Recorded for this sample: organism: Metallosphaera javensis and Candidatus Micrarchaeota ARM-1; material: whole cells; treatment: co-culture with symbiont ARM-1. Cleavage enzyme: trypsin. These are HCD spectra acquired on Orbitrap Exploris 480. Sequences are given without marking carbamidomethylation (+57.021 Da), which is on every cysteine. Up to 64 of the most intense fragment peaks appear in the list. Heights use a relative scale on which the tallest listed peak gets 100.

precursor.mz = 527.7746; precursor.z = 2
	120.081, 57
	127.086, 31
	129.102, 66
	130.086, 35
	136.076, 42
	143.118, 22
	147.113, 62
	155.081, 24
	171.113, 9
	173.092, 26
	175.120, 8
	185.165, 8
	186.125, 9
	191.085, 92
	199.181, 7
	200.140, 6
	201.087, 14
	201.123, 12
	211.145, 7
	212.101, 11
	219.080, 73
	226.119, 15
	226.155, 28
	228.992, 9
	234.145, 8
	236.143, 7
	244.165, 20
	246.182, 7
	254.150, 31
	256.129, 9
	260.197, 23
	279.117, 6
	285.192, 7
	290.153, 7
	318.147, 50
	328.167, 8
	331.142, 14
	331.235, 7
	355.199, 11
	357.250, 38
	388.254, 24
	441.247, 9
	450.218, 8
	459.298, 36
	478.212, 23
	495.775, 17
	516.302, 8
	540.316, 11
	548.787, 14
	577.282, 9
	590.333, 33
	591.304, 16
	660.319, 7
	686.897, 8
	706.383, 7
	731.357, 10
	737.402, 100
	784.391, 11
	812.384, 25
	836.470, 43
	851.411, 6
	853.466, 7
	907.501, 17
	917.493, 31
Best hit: M[Oxidation]AVFMAGAIK (prob. 99%)
PTMs: oxidation on M1; Monoisotopic mass: 1053.5351 Da; Matched intensity: 59%; Bonds covered: 8 of 9; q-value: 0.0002; Neutral mass: 1053.535 Da
Fragment assignments: 147.113 = y1, 260.197 = y2, 331.235 = y3, 388.254 = y4, 590.333 = y6, 737.402 = y7, 836.470 = y8, 907.501 = y9, 219.080 = b2, 318.147 = b3, 129.102 = y1-H2O, 130.086 = y1-NH3, 155.081 = b2-CH4SO, 254.150 = b3-CH4SO, 660.319 = b7-CH4SO, 731.357 = b8-CH4SO, 191.085 = a2, 290.153 = a3, 495.775 = precursor-CH4SO^2, 143.118 = internal AV-CO, 171.113 = internal AV, 279.117 = internal FM, 331.142 = internal MAGA, 120.081 = imm(F)